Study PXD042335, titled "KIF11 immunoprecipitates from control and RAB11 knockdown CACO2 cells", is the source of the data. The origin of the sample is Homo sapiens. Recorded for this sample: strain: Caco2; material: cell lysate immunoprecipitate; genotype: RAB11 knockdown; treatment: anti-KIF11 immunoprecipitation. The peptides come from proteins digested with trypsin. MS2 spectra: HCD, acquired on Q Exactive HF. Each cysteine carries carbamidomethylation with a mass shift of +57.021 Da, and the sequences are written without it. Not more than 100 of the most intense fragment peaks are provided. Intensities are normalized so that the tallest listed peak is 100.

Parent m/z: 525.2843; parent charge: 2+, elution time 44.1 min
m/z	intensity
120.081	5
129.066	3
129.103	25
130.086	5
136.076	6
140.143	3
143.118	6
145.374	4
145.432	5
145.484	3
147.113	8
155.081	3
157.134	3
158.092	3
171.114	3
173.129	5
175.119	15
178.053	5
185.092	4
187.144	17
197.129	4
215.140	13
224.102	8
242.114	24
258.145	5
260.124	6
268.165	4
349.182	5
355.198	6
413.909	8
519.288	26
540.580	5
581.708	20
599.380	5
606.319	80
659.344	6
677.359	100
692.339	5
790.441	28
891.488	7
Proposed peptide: VASPPPGAPEK (confidence 85%); alternatively something else (confidence 15%)
Chemical formula: C47H76N12O15
Calculated monoisotopic mass: 1048.5553 Da
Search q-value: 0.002
Protein match: Striated muscle preferentially expressed protein kinase (SPEG, Q15772)
Protein positions: 2282-2292
Order not fixed by the main ion series: V1-A2, P5-G7, P9-E10
Assignments: y1 +K = 147.113 | b2 +VA = 171.114 | b3 +S = 258.145 | b4 +P = 355.198 | b7 +PPG = 606.319 | b8 +A = 677.359 | y1-H2O = 129.103 | y1-NH3 = 130.086 | b8-H2O = 659.344 | a2 = 143.118 | internal-GA = 129.066 | internal-PG = 155.081 | internal-SP = 185.092